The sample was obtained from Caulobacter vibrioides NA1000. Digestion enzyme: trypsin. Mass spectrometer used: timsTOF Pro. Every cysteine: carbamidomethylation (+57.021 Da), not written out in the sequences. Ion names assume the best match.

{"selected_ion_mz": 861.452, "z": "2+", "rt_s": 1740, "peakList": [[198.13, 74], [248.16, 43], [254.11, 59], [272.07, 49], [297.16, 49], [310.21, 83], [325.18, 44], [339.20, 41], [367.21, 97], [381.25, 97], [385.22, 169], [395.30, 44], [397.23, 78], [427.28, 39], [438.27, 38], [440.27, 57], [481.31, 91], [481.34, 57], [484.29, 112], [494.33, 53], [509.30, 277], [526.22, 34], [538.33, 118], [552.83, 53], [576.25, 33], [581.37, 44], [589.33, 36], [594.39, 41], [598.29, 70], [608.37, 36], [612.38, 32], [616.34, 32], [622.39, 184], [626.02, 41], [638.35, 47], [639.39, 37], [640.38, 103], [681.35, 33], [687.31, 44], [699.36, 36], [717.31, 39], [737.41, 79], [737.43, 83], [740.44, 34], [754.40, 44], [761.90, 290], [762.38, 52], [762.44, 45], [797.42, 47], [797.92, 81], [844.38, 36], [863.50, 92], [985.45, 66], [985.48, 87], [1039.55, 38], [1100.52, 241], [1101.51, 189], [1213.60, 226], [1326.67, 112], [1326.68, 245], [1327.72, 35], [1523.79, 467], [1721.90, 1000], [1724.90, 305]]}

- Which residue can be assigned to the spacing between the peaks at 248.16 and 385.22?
  With a residue mass of 137.06, histidine (H) matches the gap of 137.06.

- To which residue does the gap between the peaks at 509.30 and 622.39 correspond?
  The gap is 113.09, which matches leucine or isoleucine (L/I), residue mass 113.08.

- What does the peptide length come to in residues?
  It contains 17 residues.

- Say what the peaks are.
  y2 248.16, b4 297.16, int PVL 310.21, y3-H2O 367.21, int APVL 381.25, y3 385.22, a6 481.31, y4 484.29, b6 509.30, a7 594.39, y11-H2O++ 598.29, b7 622.39, y6 640.38, b8 737.41, y14++ 761.90, y15++ 797.42, y15++ 13C 797.92, y9 985.48, y10 1100.52, y11 1213.60, y12 1326.68, precursor 1721.90

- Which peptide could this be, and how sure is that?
  AGAPVLLDGCQGVVHTK (confident, 99%)